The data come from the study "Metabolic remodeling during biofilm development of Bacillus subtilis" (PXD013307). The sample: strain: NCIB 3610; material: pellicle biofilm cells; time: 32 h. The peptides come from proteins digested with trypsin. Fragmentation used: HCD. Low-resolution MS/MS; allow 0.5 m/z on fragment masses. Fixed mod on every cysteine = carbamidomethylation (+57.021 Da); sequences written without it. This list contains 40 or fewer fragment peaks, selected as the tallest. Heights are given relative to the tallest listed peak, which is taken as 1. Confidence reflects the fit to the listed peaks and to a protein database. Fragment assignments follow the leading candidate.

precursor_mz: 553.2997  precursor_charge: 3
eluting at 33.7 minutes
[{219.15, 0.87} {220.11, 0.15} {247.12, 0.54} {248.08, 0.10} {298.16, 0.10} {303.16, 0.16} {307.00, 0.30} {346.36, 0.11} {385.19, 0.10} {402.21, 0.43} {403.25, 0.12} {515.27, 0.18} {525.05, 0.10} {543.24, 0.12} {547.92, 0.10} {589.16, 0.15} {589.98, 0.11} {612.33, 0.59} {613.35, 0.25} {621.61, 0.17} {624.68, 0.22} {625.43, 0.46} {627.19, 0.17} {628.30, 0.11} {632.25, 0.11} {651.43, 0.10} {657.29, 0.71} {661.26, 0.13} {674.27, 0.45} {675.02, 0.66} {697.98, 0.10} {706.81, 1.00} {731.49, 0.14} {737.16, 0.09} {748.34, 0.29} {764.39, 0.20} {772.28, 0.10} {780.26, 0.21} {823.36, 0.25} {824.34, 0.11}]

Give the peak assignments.
a2 219.15, b2 247.12, y3 303.16, y4-NH3 385.19, y4 402.21, y4 13C 403.25, y5 515.27, y10++ 547.92, y6 612.33, y6 13C 613.35, y11++ 621.61, y12++ 657.29, y13++ 706.81, y8 823.36, y8 13C 824.34

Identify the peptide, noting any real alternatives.
VFVAM(ox)RDPNPLVAGR (confidence 99%)